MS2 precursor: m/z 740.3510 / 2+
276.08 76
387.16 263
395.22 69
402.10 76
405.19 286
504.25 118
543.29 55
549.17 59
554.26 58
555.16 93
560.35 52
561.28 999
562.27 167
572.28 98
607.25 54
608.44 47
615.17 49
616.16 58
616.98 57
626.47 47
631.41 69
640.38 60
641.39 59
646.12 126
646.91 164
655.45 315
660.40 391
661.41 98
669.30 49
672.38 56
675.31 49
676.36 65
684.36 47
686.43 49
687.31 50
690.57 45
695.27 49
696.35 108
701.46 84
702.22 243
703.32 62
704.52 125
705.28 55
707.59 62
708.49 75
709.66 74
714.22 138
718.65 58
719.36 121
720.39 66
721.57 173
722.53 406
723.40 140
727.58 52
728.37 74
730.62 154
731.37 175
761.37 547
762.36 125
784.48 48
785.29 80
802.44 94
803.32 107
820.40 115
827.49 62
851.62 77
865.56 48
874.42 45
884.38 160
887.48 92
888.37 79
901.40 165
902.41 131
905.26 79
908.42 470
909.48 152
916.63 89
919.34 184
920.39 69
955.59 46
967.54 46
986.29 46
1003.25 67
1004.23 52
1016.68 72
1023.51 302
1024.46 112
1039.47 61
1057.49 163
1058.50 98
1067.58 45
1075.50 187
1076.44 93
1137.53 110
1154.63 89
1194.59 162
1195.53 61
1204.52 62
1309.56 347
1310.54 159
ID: AVDGNDFTVGVEEK [0.99]
Mods: none
Calculated monoisotopic mass: 1478.6889 Da
Matched intensity: 60%
Bond coverage: 11 of 13
Measured neutral mass: 1478.687 Da
Order not shown by the fragments: A1-V2, E13-K14
Peak annotations: 276.08 y2; 387.16 y3-H2O; 405.19 y3; 504.25 y4; 543.29 y5-H2O; 554.26 b6-H2O; 555.16 b6-NH3; 561.28 y5; 562.27 y5 13C; 572.28 b6; 655.45 y12++; 660.40 y6; 661.41 y6 13C; 702.22 b7-NH3; 703.32 b7-NH3 13C; 719.36 b7; 720.39 b7 13C; 731.37 precursor-H2O++; 761.37 y7; 762.36 y7 13C; 803.32 b8-NH3; 820.40 b8; 901.40 b9-H2O; 908.42 y8; 909.48 y8 13C; 919.34 b9; 920.39 b9 13C; 1023.51 y9; 1024.46 y9 13C; 1057.49 b11-H2O; 1075.50 b11; 1076.44 b11 13C; 1137.53 y10; 1194.59 y11; 1195.53 y11 13C; 1204.52 b12; 1309.56 y12; 1310.54 y12 13C

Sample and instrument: The peptides result from digestion with trypsin. These are CID spectra acquired on LTQ Orbitrap Velos. Fragment masses are of low resolution, good to about 0.5 m/z.